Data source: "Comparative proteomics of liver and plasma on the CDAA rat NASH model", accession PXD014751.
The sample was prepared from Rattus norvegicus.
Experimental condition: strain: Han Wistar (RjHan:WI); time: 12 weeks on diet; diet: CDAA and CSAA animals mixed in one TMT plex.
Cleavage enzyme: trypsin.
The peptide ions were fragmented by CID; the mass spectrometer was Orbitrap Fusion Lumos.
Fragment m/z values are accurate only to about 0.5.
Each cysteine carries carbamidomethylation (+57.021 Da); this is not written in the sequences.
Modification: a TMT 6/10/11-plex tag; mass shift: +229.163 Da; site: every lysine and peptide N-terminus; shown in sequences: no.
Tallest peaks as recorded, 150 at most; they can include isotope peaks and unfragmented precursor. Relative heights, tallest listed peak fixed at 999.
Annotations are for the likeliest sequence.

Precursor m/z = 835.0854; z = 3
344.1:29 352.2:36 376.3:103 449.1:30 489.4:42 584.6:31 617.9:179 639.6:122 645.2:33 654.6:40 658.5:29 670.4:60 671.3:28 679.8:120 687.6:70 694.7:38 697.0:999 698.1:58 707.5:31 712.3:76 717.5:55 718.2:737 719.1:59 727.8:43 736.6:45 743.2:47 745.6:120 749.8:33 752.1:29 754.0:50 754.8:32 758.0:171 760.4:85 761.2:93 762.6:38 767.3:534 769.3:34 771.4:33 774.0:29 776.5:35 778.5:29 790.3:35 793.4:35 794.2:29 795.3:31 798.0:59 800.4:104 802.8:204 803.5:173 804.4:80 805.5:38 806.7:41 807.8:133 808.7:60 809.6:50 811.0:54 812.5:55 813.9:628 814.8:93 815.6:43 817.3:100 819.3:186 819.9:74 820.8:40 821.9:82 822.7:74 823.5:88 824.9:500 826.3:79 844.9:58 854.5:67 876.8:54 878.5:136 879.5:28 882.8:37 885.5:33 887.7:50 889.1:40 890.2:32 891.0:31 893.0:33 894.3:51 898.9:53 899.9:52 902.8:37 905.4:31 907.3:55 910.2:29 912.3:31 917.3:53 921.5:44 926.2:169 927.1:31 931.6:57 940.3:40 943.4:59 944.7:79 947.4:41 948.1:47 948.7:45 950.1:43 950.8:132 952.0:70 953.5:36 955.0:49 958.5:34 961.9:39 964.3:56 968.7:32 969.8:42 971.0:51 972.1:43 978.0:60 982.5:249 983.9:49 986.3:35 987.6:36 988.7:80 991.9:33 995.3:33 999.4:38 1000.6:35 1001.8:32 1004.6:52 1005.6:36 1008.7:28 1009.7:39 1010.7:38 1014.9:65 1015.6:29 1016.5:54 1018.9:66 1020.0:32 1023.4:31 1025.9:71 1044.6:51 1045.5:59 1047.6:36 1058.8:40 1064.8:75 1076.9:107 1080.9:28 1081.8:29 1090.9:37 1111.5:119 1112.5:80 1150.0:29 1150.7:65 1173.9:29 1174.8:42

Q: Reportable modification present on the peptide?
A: Yes, the peptide is modified: oxidation on M11.

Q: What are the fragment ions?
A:
352.2	y2 +FW
1111.5	y8
344.1	b1 +N
670.4	b4 +PQT
639.6	b7^2 +HLK
697.0	b8^2 +D
745.6	b9^2 +P
802.8	b10^2 +D
926.2	b12^2 +M[Oxidation]V
617.9	b12^3
679.8	b13^3 +W
1076.9	b14^2 +D
718.2	b14^3
767.3	b15^3 +F
671.3	b4 isotope
1112.5	y8 isotope

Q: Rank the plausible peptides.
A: NPQTHLKDPDM[Oxidation]VWDFW (confidence 0.98)

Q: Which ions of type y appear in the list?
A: y2 and y8.

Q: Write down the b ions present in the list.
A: b1, b4, b7, b8, b9, b10, b12, b13, b14 and b15.

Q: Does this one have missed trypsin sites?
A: Missed sites: 1, after K7.